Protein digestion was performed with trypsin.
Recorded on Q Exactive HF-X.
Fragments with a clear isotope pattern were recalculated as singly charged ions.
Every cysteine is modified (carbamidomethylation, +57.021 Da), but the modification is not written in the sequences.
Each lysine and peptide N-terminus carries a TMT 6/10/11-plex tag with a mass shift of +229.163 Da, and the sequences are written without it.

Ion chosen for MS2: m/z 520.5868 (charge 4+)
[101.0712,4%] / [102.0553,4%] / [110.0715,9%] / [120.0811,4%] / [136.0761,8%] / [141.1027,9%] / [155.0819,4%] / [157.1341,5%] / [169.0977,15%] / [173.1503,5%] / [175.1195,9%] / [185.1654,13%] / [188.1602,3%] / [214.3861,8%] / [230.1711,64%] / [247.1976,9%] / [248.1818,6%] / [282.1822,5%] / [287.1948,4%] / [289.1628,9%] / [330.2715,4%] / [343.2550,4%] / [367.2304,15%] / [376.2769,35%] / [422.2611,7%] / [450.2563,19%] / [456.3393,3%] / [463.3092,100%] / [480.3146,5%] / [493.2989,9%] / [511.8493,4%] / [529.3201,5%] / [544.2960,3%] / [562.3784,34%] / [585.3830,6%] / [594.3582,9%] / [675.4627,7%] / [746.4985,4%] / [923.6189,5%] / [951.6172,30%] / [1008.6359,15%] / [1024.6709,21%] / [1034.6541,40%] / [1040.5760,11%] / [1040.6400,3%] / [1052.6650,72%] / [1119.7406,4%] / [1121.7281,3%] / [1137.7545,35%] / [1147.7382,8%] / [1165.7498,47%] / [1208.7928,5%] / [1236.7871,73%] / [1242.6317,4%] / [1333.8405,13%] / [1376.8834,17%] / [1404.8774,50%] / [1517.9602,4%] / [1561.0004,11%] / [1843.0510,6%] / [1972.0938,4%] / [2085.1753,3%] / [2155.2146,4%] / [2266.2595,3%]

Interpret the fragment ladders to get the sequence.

The neutral mass calculated from the precursor m/z 520.5868 and charge 4+ is 2078.318 Da.

y ladder as read from the C-terminus, with water plus a proton (19.018) as the base:
y1 376.2769: +357.2591 = K(+229.16)
y2 463.3092: +87.0323 = S
y3 562.3784: +99.0692 = V
y4 675.4627: +113.0843 = L/I
y5 746.4985: +71.0358 = A
Interval from the last y ion to the full peptide (MH+): 1332.83 = a stretch of undetermined residues

For the b series, read from the N-terminus and start from a proton (1.007):
b1 367.2304: +366.2231 = H with the terminal +229.16
b2 480.3146: +113.0842 = L/I
b3 594.3582: +114.0436 = N
b4 951.6172: +357.2590 = K(+229.16)
b5 1052.6650: +101.0478 = T
b6 1165.7498: +113.0848 = L/I
b7 1236.7871: +71.0373 = A
b8 1333.8405: +97.0534 = P
b9 1404.8774: +71.0369 = A
b10 1517.9602: +113.0828 = L/I
Subtract the last b ion from the whole peptide (MH+, less water): 543.35 = tentatively K(+229.16) + W, order unknown

Peptide matched to the spectrum: HINKTIAPALVSK, computed mass 2078.318 Da. The masses do not tell L from I, so that choice is not read from the ladders.

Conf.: 0.99
Ions assigned:
y1	376.2769
y2	463.3092
y3	562.3784
y4	675.4627
y5	746.4985
b1	367.2304
b2	480.3146
b3	594.3582
b4	951.6172
b5	1052.6650
b6	1165.7498
b7	1236.7871
b8	1333.8405
b9	1404.8774
b10	1517.9602
b5-H2O	1034.6541
b6-H2O	1147.7382
a4	923.6189
a5	1024.6709
a6	1137.7545
a7	1208.7928
a9	1376.8834
int(AP-CO)	141.1027
int(AP)	169.0977
int(IAP)	282.1822
imm. H	110.0715
cleaved tag	230.1711